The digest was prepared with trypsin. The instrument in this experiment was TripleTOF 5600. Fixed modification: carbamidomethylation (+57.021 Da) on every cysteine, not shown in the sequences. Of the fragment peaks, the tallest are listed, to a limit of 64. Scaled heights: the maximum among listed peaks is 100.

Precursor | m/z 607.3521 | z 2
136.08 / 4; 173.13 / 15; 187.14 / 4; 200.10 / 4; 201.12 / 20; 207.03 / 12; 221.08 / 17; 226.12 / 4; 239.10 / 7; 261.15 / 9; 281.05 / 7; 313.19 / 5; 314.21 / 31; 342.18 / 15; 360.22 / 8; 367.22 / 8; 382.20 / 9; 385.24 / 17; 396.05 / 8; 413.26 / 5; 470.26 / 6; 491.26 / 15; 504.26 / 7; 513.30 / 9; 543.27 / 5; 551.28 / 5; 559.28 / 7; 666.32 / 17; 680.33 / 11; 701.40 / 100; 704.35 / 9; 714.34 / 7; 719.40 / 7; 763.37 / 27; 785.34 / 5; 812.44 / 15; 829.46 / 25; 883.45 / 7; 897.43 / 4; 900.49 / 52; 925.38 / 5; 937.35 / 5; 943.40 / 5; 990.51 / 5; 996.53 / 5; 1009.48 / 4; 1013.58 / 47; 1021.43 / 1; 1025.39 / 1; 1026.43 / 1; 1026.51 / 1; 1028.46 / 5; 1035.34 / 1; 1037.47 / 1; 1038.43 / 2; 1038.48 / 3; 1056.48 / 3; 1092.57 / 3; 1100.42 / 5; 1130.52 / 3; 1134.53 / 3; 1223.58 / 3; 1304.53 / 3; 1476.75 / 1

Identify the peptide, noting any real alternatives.
SLLAQPIMVNK
Confidence: 0.99

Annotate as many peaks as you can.
a2 at 173.13; b2 at 201.12; internal-QP at 226.12; y2 at 261.15; b3 at 314.21; internal-PIM at 342.18; y3 at 360.22; b4 at 385.24; y4 at 491.26; b5 at 513.30; y6 at 701.40; y7-NH3 at 812.44; y7 at 829.46; y8-NH3 at 883.45; y8 at 900.49; y9 at 1013.58

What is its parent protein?
IQ domain-containing protein N (A0A8D0XMN2), residues 323 to 333; it is shared, with other genes numbering 8.

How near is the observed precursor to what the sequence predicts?
Calculation gives m/z 607.3523, hence an error of -0.3 ppm.

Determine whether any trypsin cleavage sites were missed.
Missed sites: 0.